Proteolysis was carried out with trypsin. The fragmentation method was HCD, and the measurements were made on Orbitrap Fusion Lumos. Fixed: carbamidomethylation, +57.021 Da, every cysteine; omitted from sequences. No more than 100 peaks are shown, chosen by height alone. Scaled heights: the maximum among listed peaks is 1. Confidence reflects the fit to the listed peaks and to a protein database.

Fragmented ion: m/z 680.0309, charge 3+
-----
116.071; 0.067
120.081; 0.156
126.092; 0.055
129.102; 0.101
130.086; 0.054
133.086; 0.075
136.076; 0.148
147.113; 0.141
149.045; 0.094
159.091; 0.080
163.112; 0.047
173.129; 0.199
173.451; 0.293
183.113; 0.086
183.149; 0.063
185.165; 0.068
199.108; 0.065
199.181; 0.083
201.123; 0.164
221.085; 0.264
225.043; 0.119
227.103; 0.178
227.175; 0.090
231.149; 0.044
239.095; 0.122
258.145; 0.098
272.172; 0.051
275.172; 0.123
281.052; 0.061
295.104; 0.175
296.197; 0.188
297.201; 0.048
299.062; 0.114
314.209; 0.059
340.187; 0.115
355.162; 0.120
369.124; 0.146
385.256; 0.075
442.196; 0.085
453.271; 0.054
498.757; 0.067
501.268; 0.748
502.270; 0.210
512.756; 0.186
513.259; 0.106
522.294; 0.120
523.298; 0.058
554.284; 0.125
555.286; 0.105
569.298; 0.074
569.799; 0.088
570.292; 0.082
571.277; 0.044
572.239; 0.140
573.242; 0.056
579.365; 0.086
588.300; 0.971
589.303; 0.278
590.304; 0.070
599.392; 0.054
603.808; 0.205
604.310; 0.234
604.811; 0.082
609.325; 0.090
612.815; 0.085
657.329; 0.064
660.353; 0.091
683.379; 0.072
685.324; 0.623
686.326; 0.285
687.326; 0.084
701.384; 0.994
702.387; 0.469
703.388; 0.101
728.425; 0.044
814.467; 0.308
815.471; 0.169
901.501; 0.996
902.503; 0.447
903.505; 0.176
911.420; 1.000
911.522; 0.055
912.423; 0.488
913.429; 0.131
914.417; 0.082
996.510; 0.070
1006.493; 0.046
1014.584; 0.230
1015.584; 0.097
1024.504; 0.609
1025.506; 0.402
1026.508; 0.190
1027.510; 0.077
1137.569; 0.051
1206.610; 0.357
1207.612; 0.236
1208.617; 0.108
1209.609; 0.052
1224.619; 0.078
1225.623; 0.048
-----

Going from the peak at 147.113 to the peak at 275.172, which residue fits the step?
Subtraction gives 128.059, which matches the residue mass of glutamine (Q) (128.059).

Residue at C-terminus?
Lysine, i.e. K.

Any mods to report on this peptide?
Negative.

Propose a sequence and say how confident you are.
- MPEDVLPEIISILSPEQK	confident

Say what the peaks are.
- 129.10: y(1)-H2O
- 130.09: y(1)-NH3
- 147.11: y(1)
- 173.13: int(IS-CO)
- 183.11: int(IS-H2O)
- 199.11: int(PE-CO)
- 199.18: int(II-CO)
- 201.12: int(IS)
- 227.10: int(PE)
- 227.18: int(II)
- 258.15: y(2)-NH3
- 275.17: y(2)
- 296.20: int(IIS-H2O)
- 297.20: int(IIS-H2O) isotope
- 314.21: int(IIS)
- 340.19: int(LPE)
- 355.16: int(PEQ)
- 442.20: int(SPEQ)
- 453.27: int(LPEI)
- 501.27: y(4)
- 502.27: y(4) isotope
- 554.28: int(PEDVL)
- 570.29: y(5)-H2O
- 571.28: y(5)-NH3
- 572.24: b(5)
- 573.24: b(5) isotope
- 588.30: y(5)
- 589.30: y(5) isotope
- 590.30: y(5) 2nd isotope
- 657.33: a(6)
- 683.38: y(6)-H2O
- 685.32: b(6)
- 686.33: b(6) isotope
- 687.33: b(6) 2nd isotope
- 701.38: y(6)
- 702.39: y(6) isotope
- 703.39: y(6) 2nd isotope
- 814.47: y(7)
- 815.47: y(7) isotope
- 901.50: y(8)
- 902.50: y(8) isotope
- 903.51: y(8) 2nd isotope
- 911.42: b(8)
- 912.42: b(8) isotope
- 913.43: b(8) 2nd isotope
- 996.51: a(9)
- 1006.49: b(9)-H2O
- 1014.58: y(9)
- 1015.58: y(9) isotope
- 1024.50: b(9)
- 1025.51: b(9) isotope
- 1026.51: b(9) 2nd isotope
- 1027.51: b(9) 3rd isotope
- 1206.61: b(11)-H2O
- 1207.61: b(11)-H2O isotope
- 1208.62: b(11)-H2O 2nd isotope
- 1224.62: b(11)
- 1225.62: b(11) isotope

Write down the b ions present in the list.
b5, b6, b8, b9 and b11.

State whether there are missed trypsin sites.
No missed sites.